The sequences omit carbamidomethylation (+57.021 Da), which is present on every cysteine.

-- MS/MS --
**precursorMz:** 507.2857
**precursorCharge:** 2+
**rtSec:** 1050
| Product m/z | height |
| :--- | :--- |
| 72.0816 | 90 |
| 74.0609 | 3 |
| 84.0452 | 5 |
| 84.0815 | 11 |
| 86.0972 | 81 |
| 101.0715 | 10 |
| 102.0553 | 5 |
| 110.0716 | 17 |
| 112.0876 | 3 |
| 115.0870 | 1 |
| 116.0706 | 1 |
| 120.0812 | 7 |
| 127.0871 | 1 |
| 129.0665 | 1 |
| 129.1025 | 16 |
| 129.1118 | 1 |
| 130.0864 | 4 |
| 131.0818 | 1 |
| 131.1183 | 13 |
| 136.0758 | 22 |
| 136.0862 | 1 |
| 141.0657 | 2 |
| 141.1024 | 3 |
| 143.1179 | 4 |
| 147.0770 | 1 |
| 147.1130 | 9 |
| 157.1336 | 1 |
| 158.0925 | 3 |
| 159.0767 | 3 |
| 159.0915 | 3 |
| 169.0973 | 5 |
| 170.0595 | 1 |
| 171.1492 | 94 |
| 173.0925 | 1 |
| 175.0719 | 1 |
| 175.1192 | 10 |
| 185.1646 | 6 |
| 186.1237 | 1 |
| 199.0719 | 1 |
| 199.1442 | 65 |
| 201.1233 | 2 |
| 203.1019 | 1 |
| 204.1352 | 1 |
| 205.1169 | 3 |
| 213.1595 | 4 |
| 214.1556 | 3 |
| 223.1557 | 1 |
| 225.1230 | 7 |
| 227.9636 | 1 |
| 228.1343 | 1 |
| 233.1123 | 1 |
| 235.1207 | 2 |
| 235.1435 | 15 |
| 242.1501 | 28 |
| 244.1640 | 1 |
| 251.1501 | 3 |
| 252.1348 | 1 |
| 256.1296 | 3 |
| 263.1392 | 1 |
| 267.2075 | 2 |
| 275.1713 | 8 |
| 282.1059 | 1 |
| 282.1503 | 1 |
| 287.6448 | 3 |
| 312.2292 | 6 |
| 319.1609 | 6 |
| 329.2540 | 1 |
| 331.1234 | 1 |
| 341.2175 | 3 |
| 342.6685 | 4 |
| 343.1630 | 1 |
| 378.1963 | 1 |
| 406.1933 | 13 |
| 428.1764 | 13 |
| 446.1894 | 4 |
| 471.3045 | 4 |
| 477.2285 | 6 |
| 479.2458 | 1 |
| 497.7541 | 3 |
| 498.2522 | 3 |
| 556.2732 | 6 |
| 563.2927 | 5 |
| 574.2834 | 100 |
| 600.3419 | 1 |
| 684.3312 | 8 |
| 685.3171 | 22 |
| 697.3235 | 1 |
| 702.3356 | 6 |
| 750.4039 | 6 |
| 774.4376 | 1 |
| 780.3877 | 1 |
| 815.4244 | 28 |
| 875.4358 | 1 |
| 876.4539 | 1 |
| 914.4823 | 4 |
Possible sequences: {"VVIQPASGDK": "very strong"}
Modified residues: none; Molecular formula: C44H76N12O15; Monoisotopic mass: 1012.5553 Da; Mass error: +1.5 ppm; Intensity explained: 77%; Bonds covered: 7 of 9; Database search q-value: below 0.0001; Protein: Leucine--tRNA ligase (leuS, Q1D366); Organism: Myxococcus xanthus; Order taken from the database: G8-D9
Fragment matches: 574.28 -> y6; 171.15 -> a2; 72.08 -> Imm-V; 86.10 -> Imm-L/I; 199.14 -> b2; 815.42 -> y8; 242.15 -> internal IQ; 685.32 -> y7-NH3; 129.10 -> y1-H2O; 406.19 -> y4; 428.18 -> internal PASGD; 84.08 -> Imm-K-NH3; 101.07 -> Imm-Q; 147.11 -> y1; 684.33 -> y7-H2O; 702.34 -> y7; 319.16 -> y3; 185.16 -> internal VI-CO; 556.27 -> y6-H2O; 312.23 -> b3; 477.23 -> y5; 169.10 -> internal PA; 84.05 -> Imm-Q-NH3; 213.16 -> internal VI; 130.09 -> y1-NH3; 342.67 -> y7-H2O(2+); 341.22 -> internal VIQ; 287.64 -> y6(2+); 141.10 -> internal PA-CO; 256.13 -> internal PAS; 214.16 -> internal IQ-CO; 159.08 -> internal AS; 141.07 -> internal AS-H2O; 343.16 -> y7-NH3(2+); 131.08 -> internal AS-CO; 331.12 -> internal ASGD

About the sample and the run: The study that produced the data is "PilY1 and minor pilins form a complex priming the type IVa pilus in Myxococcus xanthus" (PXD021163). organism=Myxococcus xanthus DK 1622. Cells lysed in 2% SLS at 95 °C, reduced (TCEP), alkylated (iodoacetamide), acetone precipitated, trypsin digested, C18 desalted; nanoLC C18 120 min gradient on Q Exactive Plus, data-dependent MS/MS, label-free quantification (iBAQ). Experimental condition: strain: DK1622 derivative. Proteins were subjected to digestion with trypsin.